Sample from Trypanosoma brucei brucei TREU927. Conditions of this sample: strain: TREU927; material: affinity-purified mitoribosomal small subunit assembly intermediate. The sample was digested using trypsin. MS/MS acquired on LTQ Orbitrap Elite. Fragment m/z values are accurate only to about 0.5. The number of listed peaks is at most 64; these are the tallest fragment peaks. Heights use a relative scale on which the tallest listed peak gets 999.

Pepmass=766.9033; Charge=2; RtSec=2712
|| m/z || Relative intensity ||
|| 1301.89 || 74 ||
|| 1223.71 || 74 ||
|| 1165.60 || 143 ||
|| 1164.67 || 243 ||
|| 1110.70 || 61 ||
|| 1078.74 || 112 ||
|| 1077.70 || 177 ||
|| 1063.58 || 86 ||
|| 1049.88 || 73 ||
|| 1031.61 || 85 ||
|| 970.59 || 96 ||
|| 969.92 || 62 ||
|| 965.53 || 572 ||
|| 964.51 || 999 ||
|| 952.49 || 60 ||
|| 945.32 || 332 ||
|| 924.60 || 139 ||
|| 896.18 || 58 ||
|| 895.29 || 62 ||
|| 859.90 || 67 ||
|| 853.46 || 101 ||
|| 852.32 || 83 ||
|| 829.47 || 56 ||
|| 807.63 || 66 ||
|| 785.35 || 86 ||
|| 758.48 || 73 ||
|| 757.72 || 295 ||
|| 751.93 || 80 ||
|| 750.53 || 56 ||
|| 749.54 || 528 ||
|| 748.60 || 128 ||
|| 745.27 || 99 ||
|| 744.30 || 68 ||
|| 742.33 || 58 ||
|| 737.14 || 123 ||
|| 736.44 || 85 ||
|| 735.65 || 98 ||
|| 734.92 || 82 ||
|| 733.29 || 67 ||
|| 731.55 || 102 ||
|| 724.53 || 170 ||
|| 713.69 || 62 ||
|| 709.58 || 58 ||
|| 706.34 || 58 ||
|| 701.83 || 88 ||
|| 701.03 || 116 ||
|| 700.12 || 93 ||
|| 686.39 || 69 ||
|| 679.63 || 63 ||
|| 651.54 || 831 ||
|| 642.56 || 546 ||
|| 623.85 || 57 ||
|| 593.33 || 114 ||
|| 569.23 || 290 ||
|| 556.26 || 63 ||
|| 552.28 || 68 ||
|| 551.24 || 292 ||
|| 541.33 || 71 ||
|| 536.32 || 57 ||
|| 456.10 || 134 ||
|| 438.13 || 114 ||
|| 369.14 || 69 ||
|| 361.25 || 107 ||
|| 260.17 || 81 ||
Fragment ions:
- y4+, 536.32
- y8+, 964.51
- y9+, 1077.70
- y10+, 1164.67
- y11++, 651.54
- y12++, 731.55
- b3+, 369.14
- b4+, 456.10
- b5+, 569.23
- b10+, 1110.70
- b11+, 1223.71
- y11-H2O++, 642.56
- b4-H2O+, 438.13
- b5-H2O+, 551.24
- a5+, 541.33
- p-H2O++, 757.72
- b5-H2O+ isotope, 552.28
- y8+ isotope, 965.53
- y9+ isotope, 1078.74
- y10+ isotope, 1165.60
Candidates, best first:
1. AC(+57.02)HSLPSMLLLYK (99%)
Mods: carbamidomethylation on C2 | Molecular formula: C69H113N17O18S2 | Monoisotopic mass: 1531.7891 Da | Taxon: Trypanosoma brucei | Measured neutral mass: 1531.792 Da | Residues the ladder does not order: P6-L9, Y12-K13